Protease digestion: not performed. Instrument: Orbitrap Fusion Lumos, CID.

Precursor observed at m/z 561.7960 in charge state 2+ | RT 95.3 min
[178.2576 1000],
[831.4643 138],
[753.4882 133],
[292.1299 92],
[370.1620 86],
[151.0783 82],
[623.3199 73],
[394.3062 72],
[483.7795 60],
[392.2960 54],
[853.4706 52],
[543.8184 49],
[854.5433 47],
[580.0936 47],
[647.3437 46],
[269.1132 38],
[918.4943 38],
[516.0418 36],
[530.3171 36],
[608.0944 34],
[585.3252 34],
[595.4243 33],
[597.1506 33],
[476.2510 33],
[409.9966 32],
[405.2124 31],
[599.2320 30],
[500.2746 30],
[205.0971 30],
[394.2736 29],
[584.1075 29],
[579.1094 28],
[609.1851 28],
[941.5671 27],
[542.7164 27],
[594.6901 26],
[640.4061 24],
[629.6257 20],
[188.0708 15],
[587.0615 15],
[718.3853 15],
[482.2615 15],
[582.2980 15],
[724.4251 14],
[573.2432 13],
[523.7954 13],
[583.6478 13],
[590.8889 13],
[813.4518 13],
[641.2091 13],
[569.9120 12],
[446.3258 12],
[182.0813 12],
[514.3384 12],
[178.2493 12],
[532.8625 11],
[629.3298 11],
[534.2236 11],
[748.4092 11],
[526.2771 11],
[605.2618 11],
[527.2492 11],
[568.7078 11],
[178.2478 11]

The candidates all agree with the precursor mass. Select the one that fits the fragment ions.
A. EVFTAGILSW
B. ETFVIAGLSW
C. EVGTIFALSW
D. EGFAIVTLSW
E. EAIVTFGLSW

(C)
b and y ions with a match: 6 for A, 6 for B, 10 for C, 6 for D and 6 for E.

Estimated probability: 99%
Assigned peaks: 831.4643 b8 | 292.1299 y2 | 623.3199 y5 | 647.3437 b6 | 918.4943 b9 | 476.2510 y4 | 405.2124 y3 | 500.2746 b5 | 205.0971 y1 | 718.3853 b7 | 482.2615 b5-18 | 813.4518 b8-18 | 629.3298 b6-18
Probable co-eluting peptide: GVIEKLLTSY, charge 2, m/z 561.82; its peaks: 182.0813 y1 | 269.1132 y2 | 370.1620 y3 | 640.4061 b6 | 724.4251 y6 | 753.4882 b7 | 853.4706 y7 | 941.5671 b9